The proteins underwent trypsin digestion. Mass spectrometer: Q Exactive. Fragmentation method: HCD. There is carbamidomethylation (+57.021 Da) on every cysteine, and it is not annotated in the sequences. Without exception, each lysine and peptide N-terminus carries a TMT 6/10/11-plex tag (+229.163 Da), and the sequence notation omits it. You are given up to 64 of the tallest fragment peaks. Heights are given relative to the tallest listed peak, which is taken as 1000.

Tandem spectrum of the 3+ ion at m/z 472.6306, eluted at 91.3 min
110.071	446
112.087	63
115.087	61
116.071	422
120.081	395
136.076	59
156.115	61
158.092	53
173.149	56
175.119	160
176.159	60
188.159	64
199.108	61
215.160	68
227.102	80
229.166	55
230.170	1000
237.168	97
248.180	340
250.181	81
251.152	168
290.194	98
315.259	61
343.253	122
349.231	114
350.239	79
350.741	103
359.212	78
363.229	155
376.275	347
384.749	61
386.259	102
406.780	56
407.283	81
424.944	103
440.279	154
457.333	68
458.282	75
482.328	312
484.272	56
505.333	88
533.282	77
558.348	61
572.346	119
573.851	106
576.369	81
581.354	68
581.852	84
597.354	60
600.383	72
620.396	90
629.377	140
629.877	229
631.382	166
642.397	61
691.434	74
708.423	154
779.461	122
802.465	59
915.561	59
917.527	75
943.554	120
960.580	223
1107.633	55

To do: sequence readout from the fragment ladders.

The precursor, m/z 472.6306 with charge state 3+, has neutral mass 1414.870 Da.

y ladder (C-terminus first), start = water + proton (19.018):
y1 116.071: +97.053 = P
y3 620.396: +504.325 = a mass that would fit F + K(+229.16)
y4 691.434: +71.038 = A
y6 917.527: +226.093 = a mass that would fit E + P
Gap from the last y ion to MH+: 498.35 = a mass that would fit L/I + R, after taking off the terminal +229.16

b series, N-terminal residue first, counted from a proton (1.007):
b1 343.253: +342.246 = L/I with the terminal +229.16
b ion 943.554: +600.301 = a gap of unknown composition
What is left from the last b ion to MH+ less water: 454.31 = a mass that would fit K(+229.16) + P

The complement of y 917.527 lies 156.10 from b 343.253: R
The complement of y 620.396 lies 147.07 from b 943.554: F
The complement of y 116.071 lies 357.26 from b 943.554: K(+229.16)

Sequence with mass gaps: LR[gap 226.093]AFKP. Any L could be I.

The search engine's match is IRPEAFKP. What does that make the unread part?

Gap 226.093 -> PE (226.095)
Its calculated mass is 1414.870 Da, and the precursor gives 1414.870.

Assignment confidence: very strong, 99%
Peaks accounted for: imm R-NH3 (112.087); y1 (116.071); imm F (120.081); tag ion (230.170); y2++ (237.168); b2++ (250.181); b3-NH3++ (290.194); a1 (315.259); b1 (343.253); b4++ (363.229); b2-NH3 (482.328); int AFK (576.369); y3 (620.396); b7-NH3++ (642.397); y4 (691.434); b4-NH3 (708.423); b5-NH3 (779.461); y5-H2O (802.465); a6 (915.561); y6 (917.527); b6 (943.554)